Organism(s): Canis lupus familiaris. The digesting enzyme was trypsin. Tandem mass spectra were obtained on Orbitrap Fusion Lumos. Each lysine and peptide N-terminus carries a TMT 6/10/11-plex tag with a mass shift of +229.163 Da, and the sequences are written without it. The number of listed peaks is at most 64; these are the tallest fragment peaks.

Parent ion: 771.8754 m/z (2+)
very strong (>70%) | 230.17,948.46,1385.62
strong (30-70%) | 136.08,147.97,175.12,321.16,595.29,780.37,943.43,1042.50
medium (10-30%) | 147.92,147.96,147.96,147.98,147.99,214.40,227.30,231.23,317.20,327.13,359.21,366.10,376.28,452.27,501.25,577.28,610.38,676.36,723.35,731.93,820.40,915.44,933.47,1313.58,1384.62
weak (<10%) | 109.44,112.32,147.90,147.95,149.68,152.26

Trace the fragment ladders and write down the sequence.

The neutral mass calculated from the precursor m/z 771.8754 and charge 2+ is 1541.736 Da.

The y series is read from the C-terminus and starts from water plus a proton (19.018):
y1 175.12: +156.10 = R
y3 501.25: +326.13 = possibly Y + Y
y? 820.40: +319.15 = a gap that fits R + Y (order open)
y? 948.46: +128.06 = Q
From the last y ion to the whole peptide (MH+): 594.28 = an unread stretch

From a start of one proton (1.007), the b ions read from the N-terminal end:
b1 317.20: +316.19 = S with the terminal +229.16
b3 595.29: +278.09 = a gap that fits D + Y, or F + M, or M + M(+15.99) (order open)
b4 723.35: +128.06 = Q
b5 780.37: +57.02 = G
b6 943.43: +163.06 = Y
b7 1042.50: +99.07 = V
End of the b ladder to MH+ - H2O: 482.23 = an unread stretch

What the steps support is S{278.09}QGYV{326.13}R; they leave the rest open.

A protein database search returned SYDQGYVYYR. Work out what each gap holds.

YD accounts for the 278.09 gap (calc. 278.090).
YY accounts for the 326.13 gap (calc. 326.127).
Whole peptide: calculated 1541.735 Da, measured 1541.736.

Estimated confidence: almost certain
Ion assignments:
230.17 intact tag
948.46 y7
780.37 b5
595.29 b3
943.43 b6
136.08 imm Y
1042.50 b7
175.12 y1
321.16 y2-NH3
915.44 a6
317.20 b1
723.35 b4
501.25 y3
820.40 y6
327.13 internal YY
577.28 b3-H2O
452.27 a2